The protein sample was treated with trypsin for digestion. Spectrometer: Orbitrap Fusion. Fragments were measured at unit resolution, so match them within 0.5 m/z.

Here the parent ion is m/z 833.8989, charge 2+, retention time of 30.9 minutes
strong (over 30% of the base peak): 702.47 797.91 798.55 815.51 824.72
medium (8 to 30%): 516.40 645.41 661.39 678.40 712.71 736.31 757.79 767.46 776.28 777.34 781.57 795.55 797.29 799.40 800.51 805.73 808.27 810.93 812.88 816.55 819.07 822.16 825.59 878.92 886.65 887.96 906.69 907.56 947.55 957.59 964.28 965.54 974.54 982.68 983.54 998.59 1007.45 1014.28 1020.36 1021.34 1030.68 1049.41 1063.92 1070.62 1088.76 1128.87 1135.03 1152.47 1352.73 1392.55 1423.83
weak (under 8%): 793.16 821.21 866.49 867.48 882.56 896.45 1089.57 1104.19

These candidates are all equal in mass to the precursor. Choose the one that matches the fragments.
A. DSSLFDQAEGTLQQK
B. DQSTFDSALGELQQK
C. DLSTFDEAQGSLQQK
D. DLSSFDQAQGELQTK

B, namely DQSTFDSALGELQQK. Matched b and y ions per candidate: 4 for A, 12 for B, 6 for C and 3 for D.

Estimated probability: 99%
Fragment assignments: y7-NH3 = 798.55, y6 = 702.47, y7 = 815.51, p-H2O++ = 824.72, y7 isotope = 816.55, b9 = 965.54, y8 = 886.65, y10 = 1088.76, b9-H2O = 947.55, y4 = 516.40, y7-NH3 isotope = 799.40, y5 = 645.41, y10-H2O = 1070.62, y13 = 1423.83, y10 isotope = 1089.57